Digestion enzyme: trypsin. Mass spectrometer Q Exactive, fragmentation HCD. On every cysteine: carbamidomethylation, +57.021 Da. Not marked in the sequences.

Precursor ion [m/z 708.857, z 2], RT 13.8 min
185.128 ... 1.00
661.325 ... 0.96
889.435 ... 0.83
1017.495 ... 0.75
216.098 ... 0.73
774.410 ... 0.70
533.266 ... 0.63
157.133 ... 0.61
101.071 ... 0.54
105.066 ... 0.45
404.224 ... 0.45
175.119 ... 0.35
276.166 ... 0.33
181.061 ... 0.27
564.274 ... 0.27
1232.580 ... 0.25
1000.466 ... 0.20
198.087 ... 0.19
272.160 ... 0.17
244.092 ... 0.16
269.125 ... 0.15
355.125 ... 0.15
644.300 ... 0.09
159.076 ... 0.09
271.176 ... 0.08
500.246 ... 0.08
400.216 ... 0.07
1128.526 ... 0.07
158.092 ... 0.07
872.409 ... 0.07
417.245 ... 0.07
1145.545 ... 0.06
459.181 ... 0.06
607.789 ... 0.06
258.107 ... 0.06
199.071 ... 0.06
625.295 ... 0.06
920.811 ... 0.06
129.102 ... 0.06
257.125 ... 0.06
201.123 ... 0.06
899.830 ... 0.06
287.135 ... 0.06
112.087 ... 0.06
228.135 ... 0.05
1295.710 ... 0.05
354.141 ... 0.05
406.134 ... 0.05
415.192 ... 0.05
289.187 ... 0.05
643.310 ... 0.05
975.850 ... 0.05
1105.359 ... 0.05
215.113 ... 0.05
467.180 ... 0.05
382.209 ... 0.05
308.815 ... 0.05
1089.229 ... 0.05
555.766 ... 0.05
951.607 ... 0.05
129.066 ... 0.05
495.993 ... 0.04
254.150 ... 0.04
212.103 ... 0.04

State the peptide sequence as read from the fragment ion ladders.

The uncharged mass of the precursor at m/z 708.857 (2+) is 1415.699 Da.

Reading the y ions from the C-terminus, with water plus a proton (19.018) as the start:
y1 175.119: +156.101 = R
y2 276.166: +101.047 = T
y3 404.224: +128.058 = Q
y4 533.266: +129.042 = E
y5 661.325: +128.059 = Q
y6 774.410: +113.085 = L/I
y7 889.435: +115.025 = D
y8 1017.495: +128.060 = Q
y9 1145.545: +128.050 = Q
y10 1232.580: +87.035 = S
From the last y ion to the intact peptide (MH+): 184.13 = perhaps A + L/I (order unknown)

b-ion ladder, read starting at the N-terminus, from a single proton (1.007):
b2 185.128: +184.121 = perhaps A + L/I (order unknown)
b3 272.160: +87.032 = S
b4 400.216: +128.056 = Q
b6 643.310: +243.094 = perhaps D + Q, or E + N, or G + W (order unknown)

From these steps alone: [gap 184.121]SQQDLQEQTR. L stands for leucine or isoleucine, which have the same mass.

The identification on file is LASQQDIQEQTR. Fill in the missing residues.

184.121 Da is LA, whose residues add up to 184.121.
Calculated mass 1415.700 Da; observed 1415.699 Da.

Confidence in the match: 0.99
Peak labels:
* 101.071 = immonium Q
* 112.087 = immonium R-NH3
* 157.133 = a2
* 158.092 = y1-NH3
* 159.076 = internal-AS
* 175.119 = y1
* 185.128 = b2
* 198.087 = internal-SQ-H2O
* 216.098 = internal-SQ
* 244.092 = internal-QD
* 254.150 = b3-H2O
* 257.125 = internal-QQ
* 258.107 = internal-QE
* 269.125 = internal-ASQ-H2O
* 272.160 = b3
* 276.166 = y2
* 287.135 = internal-ASQ
* 382.209 = b4-H2O
* 400.216 = b4
* 404.224 = y3
* 415.192 = internal-ASQQ
* 459.181 = internal-SQQD
* 500.246 = y8-H2O^2
* 533.266 = y4
* 564.274 = y9-H2O^2
* 607.789 = y10-H2O^2
* 625.295 = b6-H2O
* 643.310 = b6
* 644.300 = y5-NH3
* 661.325 = y5
* 774.410 = y6
* 872.409 = y7-NH3
* 889.435 = y7
* 1000.466 = y8-NH3
* 1017.495 = y8
* 1128.526 = y9-NH3
* 1145.545 = y9
* 1232.580 = y10